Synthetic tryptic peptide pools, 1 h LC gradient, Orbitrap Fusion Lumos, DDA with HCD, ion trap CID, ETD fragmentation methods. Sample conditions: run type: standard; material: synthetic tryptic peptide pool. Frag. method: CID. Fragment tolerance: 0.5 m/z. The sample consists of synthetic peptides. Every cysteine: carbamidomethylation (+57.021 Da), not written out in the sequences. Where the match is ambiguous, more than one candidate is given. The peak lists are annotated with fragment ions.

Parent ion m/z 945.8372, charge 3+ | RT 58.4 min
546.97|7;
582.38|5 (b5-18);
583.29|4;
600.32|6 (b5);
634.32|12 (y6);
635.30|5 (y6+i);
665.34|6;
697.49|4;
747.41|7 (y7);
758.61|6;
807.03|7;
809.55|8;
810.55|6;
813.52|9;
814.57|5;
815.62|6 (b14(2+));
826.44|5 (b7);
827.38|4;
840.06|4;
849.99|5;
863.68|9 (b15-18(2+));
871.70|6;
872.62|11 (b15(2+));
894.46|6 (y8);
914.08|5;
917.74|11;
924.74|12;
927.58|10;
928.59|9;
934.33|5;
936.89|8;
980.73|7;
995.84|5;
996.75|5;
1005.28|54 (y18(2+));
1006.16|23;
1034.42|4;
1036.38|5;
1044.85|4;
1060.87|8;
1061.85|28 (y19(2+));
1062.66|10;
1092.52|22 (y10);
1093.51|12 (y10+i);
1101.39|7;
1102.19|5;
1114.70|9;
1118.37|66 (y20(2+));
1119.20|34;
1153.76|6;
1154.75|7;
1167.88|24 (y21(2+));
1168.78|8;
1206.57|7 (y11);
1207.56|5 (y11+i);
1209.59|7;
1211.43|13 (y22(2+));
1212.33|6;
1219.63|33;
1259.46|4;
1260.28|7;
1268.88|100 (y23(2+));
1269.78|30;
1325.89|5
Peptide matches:
* WLNSVLLPLLHN(deam)DLNPTFLPESSSK	0.45
* WLNSVLLPLLHNDLN(deam)PTFLPESSSK	0.40
The fragments leave the site open.
Measured neutral mass: 2834.490 Da